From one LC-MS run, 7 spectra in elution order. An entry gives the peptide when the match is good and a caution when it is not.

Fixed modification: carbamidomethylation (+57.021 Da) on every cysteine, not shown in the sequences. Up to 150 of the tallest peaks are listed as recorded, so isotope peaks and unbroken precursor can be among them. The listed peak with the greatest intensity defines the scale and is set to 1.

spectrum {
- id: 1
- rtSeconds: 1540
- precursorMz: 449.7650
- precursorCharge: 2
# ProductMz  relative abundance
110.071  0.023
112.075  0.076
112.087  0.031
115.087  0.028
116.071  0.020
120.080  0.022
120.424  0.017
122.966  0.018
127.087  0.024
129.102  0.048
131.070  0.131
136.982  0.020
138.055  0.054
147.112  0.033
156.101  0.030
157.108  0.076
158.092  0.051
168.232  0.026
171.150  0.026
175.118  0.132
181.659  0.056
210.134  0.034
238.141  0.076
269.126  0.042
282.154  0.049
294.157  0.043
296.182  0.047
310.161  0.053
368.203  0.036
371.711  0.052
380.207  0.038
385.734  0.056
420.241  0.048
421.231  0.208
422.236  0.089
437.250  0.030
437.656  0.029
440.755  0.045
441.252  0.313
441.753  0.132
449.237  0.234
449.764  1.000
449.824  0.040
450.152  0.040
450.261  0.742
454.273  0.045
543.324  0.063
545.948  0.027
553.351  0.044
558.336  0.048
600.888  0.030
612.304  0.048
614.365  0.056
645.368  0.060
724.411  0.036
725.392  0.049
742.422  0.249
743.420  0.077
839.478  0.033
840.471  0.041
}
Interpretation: RPSIVNGR (99%)
Ions assigned:
m/z 112.087: imm(R-NH3)
m/z 157.108: y1-H2O
m/z 158.092: y1-NH3
m/z 175.118: y1
m/z 371.711: y7++
m/z 437.250: b4-NH3
m/z 440.755: prec-H2O++
m/z 441.252: prec-NH3++
m/z 441.753: prec-NH3++ isotope
m/z 449.764: prec++
m/z 454.273: b4
m/z 553.351: b5
m/z 558.336: y5
m/z 645.368: y6
m/z 724.411: b7
m/z 725.392: y7-NH3
m/z 742.422: y7
m/z 743.420: y7 isotope

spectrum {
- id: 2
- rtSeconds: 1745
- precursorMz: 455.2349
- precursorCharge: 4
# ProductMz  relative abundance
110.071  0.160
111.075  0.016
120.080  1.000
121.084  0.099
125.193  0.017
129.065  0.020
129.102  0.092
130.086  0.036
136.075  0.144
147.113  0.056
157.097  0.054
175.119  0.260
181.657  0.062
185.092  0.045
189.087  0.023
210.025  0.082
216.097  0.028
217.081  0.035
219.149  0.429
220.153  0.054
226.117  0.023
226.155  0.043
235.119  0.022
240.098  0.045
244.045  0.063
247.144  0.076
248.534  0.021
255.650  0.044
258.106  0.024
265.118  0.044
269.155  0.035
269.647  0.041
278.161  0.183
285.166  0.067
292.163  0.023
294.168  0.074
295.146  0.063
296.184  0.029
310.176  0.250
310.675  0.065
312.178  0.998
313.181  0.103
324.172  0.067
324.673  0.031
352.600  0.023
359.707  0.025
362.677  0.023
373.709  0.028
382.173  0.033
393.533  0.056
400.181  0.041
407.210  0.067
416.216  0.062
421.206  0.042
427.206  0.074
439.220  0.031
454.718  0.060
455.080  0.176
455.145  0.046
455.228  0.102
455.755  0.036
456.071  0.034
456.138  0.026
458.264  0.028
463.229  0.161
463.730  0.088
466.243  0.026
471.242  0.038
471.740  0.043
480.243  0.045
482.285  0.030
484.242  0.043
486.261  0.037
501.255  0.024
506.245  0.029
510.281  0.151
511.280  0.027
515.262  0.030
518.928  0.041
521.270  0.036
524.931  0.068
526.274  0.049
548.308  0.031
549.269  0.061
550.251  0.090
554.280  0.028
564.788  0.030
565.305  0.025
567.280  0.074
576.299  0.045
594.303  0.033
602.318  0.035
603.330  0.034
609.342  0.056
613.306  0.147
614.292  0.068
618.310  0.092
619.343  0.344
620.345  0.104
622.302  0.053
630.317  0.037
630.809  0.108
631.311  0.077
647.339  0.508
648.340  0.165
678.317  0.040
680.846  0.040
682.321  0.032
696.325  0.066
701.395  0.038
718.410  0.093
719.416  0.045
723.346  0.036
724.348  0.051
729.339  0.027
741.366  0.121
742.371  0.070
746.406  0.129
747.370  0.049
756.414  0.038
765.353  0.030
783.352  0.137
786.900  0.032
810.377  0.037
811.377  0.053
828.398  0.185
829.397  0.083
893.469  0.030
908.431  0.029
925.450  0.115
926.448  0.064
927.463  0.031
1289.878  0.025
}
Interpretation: FVAGRPQHPSQSVDHR (99%)
Ions assigned:
m/z 110.071: imm(H)
m/z 111.075: imm(H) isotope
m/z 120.080: imm(F)
m/z 121.084: imm(F) isotope
m/z 129.065: internal AG
m/z 157.097: internal PS-CO
m/z 175.119: y1
m/z 185.092: internal PS
m/z 216.097: internal SQ
m/z 219.149: a2
m/z 220.153: a2 isotope
m/z 226.117: internal PQ
m/z 235.119: internal HP
m/z 247.144: b2
m/z 285.166: internal AGR
m/z 294.168: y2-H2O
m/z 312.178: y2
m/z 313.181: y2 isotope
m/z 362.677: y6-NH3++
m/z 400.181: internal PSQS
m/z 427.206: y3
m/z 463.229: y8++
m/z 463.730: y8++ isotope
m/z 526.274: y4
m/z 594.303: b11-H2O++
m/z 613.306: y5
m/z 741.366: y6
m/z 742.371: y6 isotope
m/z 756.414: b7
m/z 811.377: y7-NH3
m/z 828.398: y7
m/z 829.397: y7 isotope
m/z 893.469: b8
m/z 908.431: y8-NH3
m/z 925.450: y8
m/z 926.448: y8 isotope

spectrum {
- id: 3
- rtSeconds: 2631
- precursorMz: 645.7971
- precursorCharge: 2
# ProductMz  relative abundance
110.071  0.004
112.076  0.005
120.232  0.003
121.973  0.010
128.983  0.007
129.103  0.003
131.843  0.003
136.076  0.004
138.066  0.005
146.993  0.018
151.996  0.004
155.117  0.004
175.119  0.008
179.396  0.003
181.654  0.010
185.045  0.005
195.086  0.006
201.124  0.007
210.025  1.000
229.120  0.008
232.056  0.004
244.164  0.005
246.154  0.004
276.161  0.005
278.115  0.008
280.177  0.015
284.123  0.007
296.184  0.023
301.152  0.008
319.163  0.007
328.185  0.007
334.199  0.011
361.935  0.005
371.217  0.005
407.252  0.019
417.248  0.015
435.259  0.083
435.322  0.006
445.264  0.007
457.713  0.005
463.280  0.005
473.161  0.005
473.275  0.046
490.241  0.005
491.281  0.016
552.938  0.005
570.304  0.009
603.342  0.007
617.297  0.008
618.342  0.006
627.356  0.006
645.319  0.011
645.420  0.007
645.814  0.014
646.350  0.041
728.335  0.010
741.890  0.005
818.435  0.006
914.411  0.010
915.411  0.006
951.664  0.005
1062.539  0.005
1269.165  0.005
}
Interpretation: YGGVWAHDETR (60%)
Ions assigned:
m/z 110.071: imm(H)
m/z 136.076: imm(Y)
m/z 175.119: y1
m/z 276.161: y2
m/z 278.115: b3
m/z 457.713: y7++
m/z 728.335: y6
m/z 914.411: y7
m/z 915.411: y7 isotope

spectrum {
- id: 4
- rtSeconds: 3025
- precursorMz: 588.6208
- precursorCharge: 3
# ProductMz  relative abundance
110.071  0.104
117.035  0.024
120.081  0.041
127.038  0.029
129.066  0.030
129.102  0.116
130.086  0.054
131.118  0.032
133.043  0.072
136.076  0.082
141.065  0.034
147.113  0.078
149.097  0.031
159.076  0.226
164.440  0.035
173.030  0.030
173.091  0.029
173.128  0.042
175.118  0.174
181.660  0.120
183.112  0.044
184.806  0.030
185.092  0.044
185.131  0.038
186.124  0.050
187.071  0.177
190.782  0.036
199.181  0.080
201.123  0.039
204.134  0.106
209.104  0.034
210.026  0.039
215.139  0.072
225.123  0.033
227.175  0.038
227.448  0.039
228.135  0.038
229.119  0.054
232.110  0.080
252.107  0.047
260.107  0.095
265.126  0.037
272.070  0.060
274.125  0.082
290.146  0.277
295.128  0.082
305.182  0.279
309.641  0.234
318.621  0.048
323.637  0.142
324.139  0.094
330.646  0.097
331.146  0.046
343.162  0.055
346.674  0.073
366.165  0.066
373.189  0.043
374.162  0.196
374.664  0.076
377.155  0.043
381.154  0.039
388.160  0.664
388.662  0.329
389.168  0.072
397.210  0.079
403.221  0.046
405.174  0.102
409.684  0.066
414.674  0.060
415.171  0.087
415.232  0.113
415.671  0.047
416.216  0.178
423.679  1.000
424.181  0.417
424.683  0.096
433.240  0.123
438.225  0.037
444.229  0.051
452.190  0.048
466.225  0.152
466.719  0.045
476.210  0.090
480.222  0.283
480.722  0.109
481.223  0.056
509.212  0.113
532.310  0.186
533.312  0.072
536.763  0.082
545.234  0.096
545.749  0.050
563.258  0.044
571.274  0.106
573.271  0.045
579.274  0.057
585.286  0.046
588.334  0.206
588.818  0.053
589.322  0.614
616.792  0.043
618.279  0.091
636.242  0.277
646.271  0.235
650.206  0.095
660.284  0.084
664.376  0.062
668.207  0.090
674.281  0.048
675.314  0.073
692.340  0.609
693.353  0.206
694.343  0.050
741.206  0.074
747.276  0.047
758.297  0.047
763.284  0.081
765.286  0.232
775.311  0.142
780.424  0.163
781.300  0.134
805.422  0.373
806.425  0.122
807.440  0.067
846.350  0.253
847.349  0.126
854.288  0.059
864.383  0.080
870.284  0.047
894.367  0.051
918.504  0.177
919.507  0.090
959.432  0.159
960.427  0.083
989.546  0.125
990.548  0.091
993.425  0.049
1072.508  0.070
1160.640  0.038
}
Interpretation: DAAHNHEALLCVQTGK (99%)
Ions assigned:
m/z 110.071: imm(H)
m/z 129.102: y1-H2O
m/z 130.086: y1-NH3
m/z 133.043: imm(C(cam))
m/z 147.113: y1
m/z 159.076: a2
m/z 186.124: y2-H2O
m/z 187.071: b2
m/z 199.181: internal LL-CO
m/z 204.134: y2
m/z 209.104: internal AH
m/z 227.175: internal LL
m/z 228.135: internal VQ
m/z 232.110: internal CV-CO
m/z 252.107: internal HN
m/z 260.107: internal CV
m/z 274.125: internal LC
m/z 305.182: y3
m/z 323.637: b6++
m/z 324.139: b6++ isotope
m/z 346.674: y6++
m/z 373.189: internal LCV
m/z 377.155: b4-H2O
m/z 381.154: internal NHE
m/z 388.160: b7++
m/z 388.662: b7++ isotope
m/z 389.168: internal HNH
m/z 403.221: y7++
m/z 414.674: b8-H2O++
m/z 415.171: b8-NH3++
m/z 415.232: y4-H2O
m/z 415.671: b8-NH3++ isotope
m/z 416.216: y4-NH3
m/z 423.679: b8++
m/z 424.181: b8++ isotope
m/z 424.683: b8++ 2nd isotope
m/z 433.240: y4
m/z 452.190: internal NHEA
m/z 480.222: b9++
m/z 480.722: b9++ isotope
m/z 481.223: b9++ 2nd isotope
m/z 509.212: b5
m/z 532.310: y5
m/z 533.312: y5 isotope
m/z 536.763: b10++
m/z 618.279: a6
m/z 646.271: b6
m/z 675.314: y6-NH3
m/z 692.340: y6
m/z 775.311: b7
m/z 805.422: y7
m/z 806.425: y7 isotope
m/z 846.350: b8
m/z 847.349: b8 isotope
m/z 918.504: y8
m/z 919.507: y8 isotope
m/z 959.432: b9
m/z 960.427: b9 isotope
m/z 989.546: y9
m/z 990.548: y9 isotope
m/z 1072.508: b10

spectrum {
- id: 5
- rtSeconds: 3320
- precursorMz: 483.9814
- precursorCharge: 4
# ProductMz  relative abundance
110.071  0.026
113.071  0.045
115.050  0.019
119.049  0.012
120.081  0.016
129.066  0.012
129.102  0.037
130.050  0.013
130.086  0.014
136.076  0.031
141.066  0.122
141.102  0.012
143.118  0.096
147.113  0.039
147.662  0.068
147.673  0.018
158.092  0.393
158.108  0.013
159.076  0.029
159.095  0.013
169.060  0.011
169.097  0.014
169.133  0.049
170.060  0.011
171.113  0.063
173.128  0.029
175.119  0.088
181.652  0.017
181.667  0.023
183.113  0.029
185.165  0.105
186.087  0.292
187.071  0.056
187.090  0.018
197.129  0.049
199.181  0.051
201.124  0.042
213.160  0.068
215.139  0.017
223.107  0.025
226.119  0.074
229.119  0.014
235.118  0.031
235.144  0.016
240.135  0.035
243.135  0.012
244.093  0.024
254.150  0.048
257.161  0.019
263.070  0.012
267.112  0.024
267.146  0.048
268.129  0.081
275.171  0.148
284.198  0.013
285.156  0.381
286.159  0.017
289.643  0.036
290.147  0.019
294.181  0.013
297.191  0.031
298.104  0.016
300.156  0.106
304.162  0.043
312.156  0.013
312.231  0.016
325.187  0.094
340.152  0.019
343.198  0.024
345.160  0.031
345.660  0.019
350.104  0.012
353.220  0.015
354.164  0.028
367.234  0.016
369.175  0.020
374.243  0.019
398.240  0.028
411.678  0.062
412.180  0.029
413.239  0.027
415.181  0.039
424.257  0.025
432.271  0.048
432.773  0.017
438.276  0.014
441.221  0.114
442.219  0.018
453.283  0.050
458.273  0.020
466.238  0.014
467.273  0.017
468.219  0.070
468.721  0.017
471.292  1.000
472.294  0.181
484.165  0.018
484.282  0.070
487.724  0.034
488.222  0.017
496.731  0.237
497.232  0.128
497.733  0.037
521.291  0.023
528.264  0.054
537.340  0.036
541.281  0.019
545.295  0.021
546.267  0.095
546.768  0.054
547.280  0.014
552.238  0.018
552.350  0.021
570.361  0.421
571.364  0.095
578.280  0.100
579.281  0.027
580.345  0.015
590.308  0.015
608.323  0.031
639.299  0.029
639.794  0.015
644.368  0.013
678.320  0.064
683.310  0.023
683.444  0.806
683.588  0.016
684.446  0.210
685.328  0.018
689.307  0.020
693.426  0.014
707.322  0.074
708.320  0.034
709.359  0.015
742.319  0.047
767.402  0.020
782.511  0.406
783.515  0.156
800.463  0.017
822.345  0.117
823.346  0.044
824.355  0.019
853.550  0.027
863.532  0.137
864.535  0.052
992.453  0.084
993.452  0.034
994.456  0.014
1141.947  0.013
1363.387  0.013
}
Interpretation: IGELDQGEVGLDEHHER (99%)
Ions assigned:
m/z 110.071: imm(H)
m/z 143.118: a2
m/z 158.092: y1-NH3
m/z 159.095: y1-NH3 isotope
m/z 171.113: b2
m/z 175.119: y1
m/z 289.643: y4++
m/z 290.147: y4++ isotope
m/z 300.156: b3
m/z 304.162: y2
m/z 345.160: y5-H2O++
m/z 345.660: y5-H2O++ isotope
m/z 354.164: y5++
m/z 411.678: y6++
m/z 412.180: y6++ isotope
m/z 413.239: b4
m/z 415.181: internal GELD
m/z 441.221: y3
m/z 468.219: y7++
m/z 468.721: y7++ isotope
m/z 487.724: y8-H2O++
m/z 488.222: y8-H2O++ isotope
m/z 496.731: y8++
m/z 497.232: y8++ isotope
m/z 497.733: y8++ 2nd isotope
m/z 528.264: b5
m/z 546.267: y9++
m/z 546.768: y9++ isotope
m/z 578.280: y4
m/z 579.281: y4 isotope
m/z 639.299: y11++
m/z 689.307: y5-H2O
m/z 707.322: y5
m/z 708.320: y5 isotope
m/z 822.345: y6
m/z 823.346: y6 isotope
m/z 824.355: y6 2nd isotope
m/z 992.453: y8
m/z 993.452: y8 isotope
m/z 994.456: y8 2nd isotope
Further peaks fit a co-eluting peptide: NAVIVPVGAK (2+, m/z 484.30): y1 147.113, b2 186.087, y3 275.171, b3 285.156, y4 374.243, b4 398.240, y5 471.292, y6 570.361, y7 683.444, b7 693.426, y8 782.511, y9 853.550

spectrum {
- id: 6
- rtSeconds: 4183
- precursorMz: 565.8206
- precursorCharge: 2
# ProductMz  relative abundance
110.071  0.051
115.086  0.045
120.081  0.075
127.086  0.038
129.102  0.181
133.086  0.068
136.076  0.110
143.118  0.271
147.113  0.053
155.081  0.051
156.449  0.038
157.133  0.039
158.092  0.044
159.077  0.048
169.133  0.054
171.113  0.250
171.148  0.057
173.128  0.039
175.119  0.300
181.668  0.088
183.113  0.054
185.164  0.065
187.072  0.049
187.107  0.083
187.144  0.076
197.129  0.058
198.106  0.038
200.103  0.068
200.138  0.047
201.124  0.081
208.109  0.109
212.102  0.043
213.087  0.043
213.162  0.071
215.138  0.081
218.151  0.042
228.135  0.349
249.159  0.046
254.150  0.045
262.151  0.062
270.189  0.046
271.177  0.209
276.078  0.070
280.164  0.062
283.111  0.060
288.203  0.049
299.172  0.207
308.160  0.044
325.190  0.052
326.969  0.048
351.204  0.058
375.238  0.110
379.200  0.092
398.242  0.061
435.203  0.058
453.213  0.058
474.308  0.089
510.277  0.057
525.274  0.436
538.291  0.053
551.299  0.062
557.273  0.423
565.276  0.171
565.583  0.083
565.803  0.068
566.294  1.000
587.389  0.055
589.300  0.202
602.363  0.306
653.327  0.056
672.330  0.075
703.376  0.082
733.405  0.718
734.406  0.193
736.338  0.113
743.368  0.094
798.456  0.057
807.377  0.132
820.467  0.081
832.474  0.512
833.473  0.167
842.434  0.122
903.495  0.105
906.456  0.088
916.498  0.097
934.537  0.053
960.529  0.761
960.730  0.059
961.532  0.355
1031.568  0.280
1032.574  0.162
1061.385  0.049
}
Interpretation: VAGAVMQVISR (99%)
Ions assigned:
m/z 143.118: a2
m/z 158.092: y1-NH3
m/z 171.113: b2
m/z 173.128: internal IS-CO
m/z 175.119: y1
m/z 183.113: internal IS-H2O
m/z 185.164: internal VI-CO
m/z 200.103: internal AGA
m/z 200.138: a3
m/z 201.124: internal IS
m/z 213.162: internal VI
m/z 228.135: b3
m/z 262.151: y2
m/z 271.177: a4
m/z 299.172: b4
m/z 375.238: y3
m/z 398.242: b5
m/z 474.308: y4
m/z 602.363: y5
m/z 733.405: y6
m/z 734.406: y6 isotope
m/z 832.474: y7
m/z 833.473: y7 isotope
m/z 960.529: y9
m/z 961.532: y9 isotope
m/z 1031.568: y10
m/z 1032.574: y10 isotope

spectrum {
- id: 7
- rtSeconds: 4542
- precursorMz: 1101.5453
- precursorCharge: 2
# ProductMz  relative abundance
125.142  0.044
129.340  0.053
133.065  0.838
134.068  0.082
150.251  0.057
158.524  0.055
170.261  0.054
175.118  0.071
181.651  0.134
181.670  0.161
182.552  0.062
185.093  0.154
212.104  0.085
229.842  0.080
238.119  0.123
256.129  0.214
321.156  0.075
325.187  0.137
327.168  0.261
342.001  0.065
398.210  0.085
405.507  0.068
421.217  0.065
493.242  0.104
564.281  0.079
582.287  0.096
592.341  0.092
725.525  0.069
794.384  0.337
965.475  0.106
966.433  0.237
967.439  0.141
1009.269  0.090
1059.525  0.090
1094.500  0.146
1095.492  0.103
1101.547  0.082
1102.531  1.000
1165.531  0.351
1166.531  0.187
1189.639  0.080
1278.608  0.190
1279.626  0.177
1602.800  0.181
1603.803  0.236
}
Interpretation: TTAPSAAPNILAQGDGTSITCR (90%)
Ions assigned:
m/z 175.118: y1
m/z 185.093: b2-H2O
m/z 256.129: b3-H2O
m/z 325.187: internal PNI
m/z 327.168: internal APSA
m/z 582.287: b7-H2O
m/z 794.384: y7
m/z 966.433: y9
m/z 967.439: y9 isotope
m/z 1094.500: y10
m/z 1101.547: prec++
m/z 1165.531: y11
m/z 1166.531: y11 isotope
m/z 1278.608: y12
m/z 1602.800: y15
m/z 1603.803: y15 isotope

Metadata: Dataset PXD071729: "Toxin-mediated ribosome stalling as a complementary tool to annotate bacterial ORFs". The biological material was derived from Mycobacterium tuberculosis H37Rv. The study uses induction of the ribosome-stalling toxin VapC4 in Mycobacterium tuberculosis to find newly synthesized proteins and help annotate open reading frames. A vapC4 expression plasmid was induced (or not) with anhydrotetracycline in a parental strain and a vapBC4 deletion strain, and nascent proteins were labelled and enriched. Peptides were generated by digestion with trypsin. Measured on Orbitrap Eclipse.